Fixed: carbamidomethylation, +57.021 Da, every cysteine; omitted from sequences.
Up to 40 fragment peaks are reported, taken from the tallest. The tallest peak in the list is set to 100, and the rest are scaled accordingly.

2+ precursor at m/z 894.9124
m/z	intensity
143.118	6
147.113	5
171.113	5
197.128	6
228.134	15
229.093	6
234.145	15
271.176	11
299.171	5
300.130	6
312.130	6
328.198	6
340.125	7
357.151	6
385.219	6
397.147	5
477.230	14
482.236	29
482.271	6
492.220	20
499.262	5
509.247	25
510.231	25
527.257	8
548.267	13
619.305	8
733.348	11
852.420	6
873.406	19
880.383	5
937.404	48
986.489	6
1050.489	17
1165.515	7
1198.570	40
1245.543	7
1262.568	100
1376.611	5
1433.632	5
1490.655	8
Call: GLGAGGNPDIGM(ox)NAANESK
How sure: 99%
Close rivals: -
Calculated monoisotopic mass: 1787.8108 Da
Intensity explained: 82%
Backbone bonds with an ion: 16 of 18
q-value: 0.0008
Measured neutral mass: 1787.810 Da
Stretches of unproven order: G1-L2, N16-E17
Fragment matches: y1 at 147.113 | y2 at 234.145 | y4 at 477.230 | y5 at 548.267 | y6 at 619.305 | y7 at 733.348 | y8 at 880.383 | y9 at 937.404 | y10 at 1050.489 | y11 at 1165.515 | y12 at 1262.568 | y13 at 1376.611 | y14 at 1433.632 | y15 at 1490.655 | b2 at 171.113 | b3 at 228.134 | b4 at 299.171 | b7 at 527.257 | b10 at 852.420 | y9-CH4SO at 873.406 | y10-CH4SO at 986.489 | y12-CH4SO at 1198.570 | y12-NH3 at 1245.543 | b7-H2O at 509.247 | b7-NH3 at 510.231 | a2 at 143.118 | a4 at 271.176 | a7 at 499.262 | internal GGN at 229.093 | internal AGGN at 300.130

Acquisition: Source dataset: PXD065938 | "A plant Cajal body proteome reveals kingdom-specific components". The sample comes from Nicotiana benthamiana. Recorded for this sample: material: leaf; extract: streptavidin-enriched biotinylated proteins; treatment: biotin labelling; method: Q Exactive HF, top7; pooled peak list. Cleaved with trypsin. Charge deconvolution was applied to those fragments whose charge was readable.